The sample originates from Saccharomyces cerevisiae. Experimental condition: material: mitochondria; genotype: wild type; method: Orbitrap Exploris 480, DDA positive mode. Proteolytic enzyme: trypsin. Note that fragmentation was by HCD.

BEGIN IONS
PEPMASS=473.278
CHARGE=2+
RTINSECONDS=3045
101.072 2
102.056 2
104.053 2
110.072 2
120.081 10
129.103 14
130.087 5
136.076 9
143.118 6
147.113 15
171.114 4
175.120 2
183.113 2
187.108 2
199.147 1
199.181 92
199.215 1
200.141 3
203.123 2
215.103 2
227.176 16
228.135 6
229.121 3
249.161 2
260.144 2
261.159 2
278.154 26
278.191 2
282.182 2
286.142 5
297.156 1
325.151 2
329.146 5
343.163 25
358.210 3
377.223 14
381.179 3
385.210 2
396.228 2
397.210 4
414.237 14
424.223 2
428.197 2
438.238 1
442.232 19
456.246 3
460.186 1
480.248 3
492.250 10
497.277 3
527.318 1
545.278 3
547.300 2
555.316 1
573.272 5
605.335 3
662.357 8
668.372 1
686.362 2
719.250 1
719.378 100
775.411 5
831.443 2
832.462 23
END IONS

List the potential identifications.
LLGGLDVMK
Probability: 99%

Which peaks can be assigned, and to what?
[(104.053, "imm. M"), (129.103, "y1-H2O"), (130.087, "y1-NH3"), (143.118, "int. LG-CO"), (147.113, "y1"), (171.114, "int. LG"), (187.108, "int. DV-CO"), (199.181, "a2"), (215.103, "int. DV"), (227.176, "b2"), (228.135, "int. LGG"), (229.121, "int. LD"), (260.144, "y2-H2O"), (278.154, "y2"), (286.142, "int. GLD"), (343.163, "int. GGLD"), (377.223, "y3"), (385.210, "int. GLDV"), (492.250, "y4"), (605.335, "y5"), (662.357, "y6"), (719.378, "y7"), (832.462, "y8")]

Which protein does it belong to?
Large ribosomal subunit protein uL22m (MRPL22, P53881), residues 183 to 191.

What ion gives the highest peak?
That's y7 at m/z 719.378, in other words the last 7 residues (GGLDVMK), charge 1+.